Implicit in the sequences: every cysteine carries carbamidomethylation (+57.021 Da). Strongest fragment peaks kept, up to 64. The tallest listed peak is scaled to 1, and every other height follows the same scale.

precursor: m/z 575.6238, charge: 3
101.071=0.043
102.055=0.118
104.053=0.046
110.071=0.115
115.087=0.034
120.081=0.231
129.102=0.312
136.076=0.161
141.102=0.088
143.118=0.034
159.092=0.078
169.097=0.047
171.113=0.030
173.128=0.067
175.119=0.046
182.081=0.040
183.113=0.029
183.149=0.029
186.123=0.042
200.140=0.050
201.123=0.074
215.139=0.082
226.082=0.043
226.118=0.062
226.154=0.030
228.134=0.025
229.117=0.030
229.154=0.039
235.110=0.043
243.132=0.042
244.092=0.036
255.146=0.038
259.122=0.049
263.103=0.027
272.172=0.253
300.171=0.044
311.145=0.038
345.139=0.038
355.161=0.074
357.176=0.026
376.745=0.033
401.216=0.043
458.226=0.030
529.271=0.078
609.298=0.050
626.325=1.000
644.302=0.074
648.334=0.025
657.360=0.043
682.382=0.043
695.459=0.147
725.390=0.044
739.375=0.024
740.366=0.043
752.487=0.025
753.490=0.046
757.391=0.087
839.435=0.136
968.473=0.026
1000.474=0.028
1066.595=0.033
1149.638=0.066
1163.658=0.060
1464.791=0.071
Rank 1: IWTENIENVPQEPR (high, 99%)
Mods: none; Elemental formula: C76H117N21O25; Precursor error: -2.0 ppm; Bonds covered: 10 of 13; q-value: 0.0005; Protein: Synemin (Synm, Q70IV5); Protein positions: 325-338; Observed mass: 1723.850 Da; Residues the ladder does not order: I1-W2, E4-N5, Q11-E12
Fragment assignments: immonium Q (101.07) | immonium E (102.06) | immonium W (159.09) | y(1) (175.12) | internal-NI-CO (200.14) | internal-IE-CO (215.14) | internal-EN-H2O (226.08) | internal-PQ (226.12) | internal-NI (228.13) | internal-IE (243.13) | internal-EN (244.09) | y(2)-NH3 (255.15) | y(2) (272.17) | b(2) (300.17) | internal-TEN (345.14) | internal-PQE (355.16) | internal-ENI (357.18) | b(3) (401.22) | internal-TENI (458.23) | y(4) (529.27) | y(5)-NH3 (609.30) | y(5) (626.33) | b(5) (644.30) | y(6) (725.39) | b(6)-H2O (739.38) | b(6)-NH3 (740.37) | b(6) (757.39) | y(7) (839.44) | y(8) (968.47) | b(8) (1000.47)

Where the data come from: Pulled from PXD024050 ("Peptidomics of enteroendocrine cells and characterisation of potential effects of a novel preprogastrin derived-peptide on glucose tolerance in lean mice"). The sample was sourced from Mus musculus. No protease was used to prepare these peptides. Acquisition was done on Q Exactive.